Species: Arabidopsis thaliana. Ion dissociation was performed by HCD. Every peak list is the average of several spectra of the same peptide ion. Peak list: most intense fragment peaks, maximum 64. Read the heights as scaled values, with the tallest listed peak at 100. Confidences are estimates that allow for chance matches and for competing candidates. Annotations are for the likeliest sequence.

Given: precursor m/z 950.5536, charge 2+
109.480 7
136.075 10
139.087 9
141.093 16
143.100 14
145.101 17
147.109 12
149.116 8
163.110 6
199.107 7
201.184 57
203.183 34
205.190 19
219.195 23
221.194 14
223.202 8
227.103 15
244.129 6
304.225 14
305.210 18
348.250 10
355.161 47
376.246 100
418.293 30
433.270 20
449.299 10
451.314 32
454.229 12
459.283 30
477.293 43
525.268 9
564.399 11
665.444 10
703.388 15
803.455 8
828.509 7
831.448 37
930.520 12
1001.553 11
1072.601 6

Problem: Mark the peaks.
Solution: 451.314 y1 +K[+304.2054], 564.399 y2 +L, 665.444 y3 +T, 828.509 y4 +Y, 376.246 b1 +[+304.2054]-A, 477.293 b2 +T, 703.388 b4 +PE, 831.448 b5 +Q, 930.520 b6 +V, 1001.553 b7 +A, 1072.601 b8 +A, 459.283 b2-H2O, 348.250 a1, 449.299 a2, 803.455 a5, 199.107 int. TP, 227.103 int. PE, 355.161 int. PEQ, 454.229 int. PEQV, 525.268 int. PEQVA, 136.075 immonium Y, 305.210 tag ion

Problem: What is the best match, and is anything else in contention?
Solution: [+304.2054]-ATPEQVAAYTLK[+304.2054]
Est. probability: 99%

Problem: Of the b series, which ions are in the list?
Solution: b1, b2, b4, b5, b6, b7 and b8.

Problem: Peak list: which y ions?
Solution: y1, y2, y3 and y4.

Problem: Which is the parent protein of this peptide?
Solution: Fructose-bisphosphate aldolase 2, chloroplastic (FBA2, Q944G9), residues 281 to 292.

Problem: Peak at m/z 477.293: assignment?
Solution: The ion b2 accounts for m/z 477.293: the first 2 residues (AT), charge 1+.